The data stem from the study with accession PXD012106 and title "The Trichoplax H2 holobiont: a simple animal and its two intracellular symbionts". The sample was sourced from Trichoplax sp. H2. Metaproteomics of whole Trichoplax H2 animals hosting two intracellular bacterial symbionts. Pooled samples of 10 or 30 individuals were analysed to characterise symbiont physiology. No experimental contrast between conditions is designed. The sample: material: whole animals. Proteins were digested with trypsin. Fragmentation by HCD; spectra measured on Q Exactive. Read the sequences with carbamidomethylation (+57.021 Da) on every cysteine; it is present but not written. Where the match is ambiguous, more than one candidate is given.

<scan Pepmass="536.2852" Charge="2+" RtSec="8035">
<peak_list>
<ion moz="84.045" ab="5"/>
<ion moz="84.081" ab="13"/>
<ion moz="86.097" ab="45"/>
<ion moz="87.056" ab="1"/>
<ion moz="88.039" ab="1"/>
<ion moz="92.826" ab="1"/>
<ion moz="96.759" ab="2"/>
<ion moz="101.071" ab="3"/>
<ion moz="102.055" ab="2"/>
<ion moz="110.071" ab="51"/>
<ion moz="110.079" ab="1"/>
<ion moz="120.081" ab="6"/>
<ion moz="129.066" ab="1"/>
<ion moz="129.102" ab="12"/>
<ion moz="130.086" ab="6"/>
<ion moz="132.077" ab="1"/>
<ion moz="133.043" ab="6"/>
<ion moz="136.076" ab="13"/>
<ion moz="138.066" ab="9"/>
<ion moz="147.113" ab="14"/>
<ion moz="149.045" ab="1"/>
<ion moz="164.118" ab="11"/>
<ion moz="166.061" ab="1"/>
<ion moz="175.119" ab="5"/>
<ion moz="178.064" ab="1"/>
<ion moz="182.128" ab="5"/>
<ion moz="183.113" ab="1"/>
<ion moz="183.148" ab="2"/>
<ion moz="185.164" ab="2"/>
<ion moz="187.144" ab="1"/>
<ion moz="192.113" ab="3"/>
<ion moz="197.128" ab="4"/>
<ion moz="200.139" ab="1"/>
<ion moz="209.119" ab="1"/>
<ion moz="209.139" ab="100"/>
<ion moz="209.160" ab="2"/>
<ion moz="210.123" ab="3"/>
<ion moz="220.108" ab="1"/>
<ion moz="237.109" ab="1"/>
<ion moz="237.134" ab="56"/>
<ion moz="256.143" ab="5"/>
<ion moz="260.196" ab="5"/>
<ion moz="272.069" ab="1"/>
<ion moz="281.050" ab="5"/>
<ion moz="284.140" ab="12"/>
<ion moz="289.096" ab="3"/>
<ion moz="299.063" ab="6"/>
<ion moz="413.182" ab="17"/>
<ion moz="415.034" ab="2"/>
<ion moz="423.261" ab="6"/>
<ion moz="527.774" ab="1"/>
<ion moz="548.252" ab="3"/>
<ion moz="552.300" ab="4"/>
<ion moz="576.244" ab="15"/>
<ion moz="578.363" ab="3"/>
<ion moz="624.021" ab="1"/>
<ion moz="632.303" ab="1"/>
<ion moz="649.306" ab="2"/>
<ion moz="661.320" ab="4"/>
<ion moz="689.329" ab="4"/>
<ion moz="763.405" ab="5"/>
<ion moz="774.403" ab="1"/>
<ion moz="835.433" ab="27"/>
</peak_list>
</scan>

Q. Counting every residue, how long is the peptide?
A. It contains 8 residues.

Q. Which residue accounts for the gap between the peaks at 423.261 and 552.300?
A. Delta = 129.039; match: glutamate (E) (residue mass 129.043).

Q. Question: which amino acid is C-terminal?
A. It is lysine (K).

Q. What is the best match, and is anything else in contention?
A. HVPWEYIK (99%)

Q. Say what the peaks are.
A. 147.113 [y1 +K]; 260.196 [y2 +I]; 423.261 [y3 +Y]; 552.300 [y4 +E]; 835.433 [y6 +PW]; 237.134 [b2 +HV]; 649.306 [b5 +PWE]; 129.102 [y1-H2O]; 130.086 [y1-NH3]; 209.139 [a2]; 527.774 [p-NH3²⁺]; 197.128 [internal VP]; 256.143 [internal PW-CO]; 284.140 [internal PW]; 413.182 [internal PWE]; 576.244 [internal PWEY]; 689.329 [internal PWEYI]; 84.045 [imm(E-H2O)]; 84.081 [imm(K-NH3)]; 86.097 [imm(L/I)]; 102.055 [imm(E)]; 110.071 [imm(H)]; 136.076 [imm(Y)]

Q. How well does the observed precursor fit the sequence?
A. Calc. m/z 536.2847, error +0.9 ppm.

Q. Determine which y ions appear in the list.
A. y1, y2, y3, y4 and y6.

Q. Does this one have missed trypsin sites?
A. The peptide contains none.

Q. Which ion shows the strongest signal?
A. m/z 209.139 is labelled a2, which refers to the first 2 residues (HV), charge 1+, minus CO.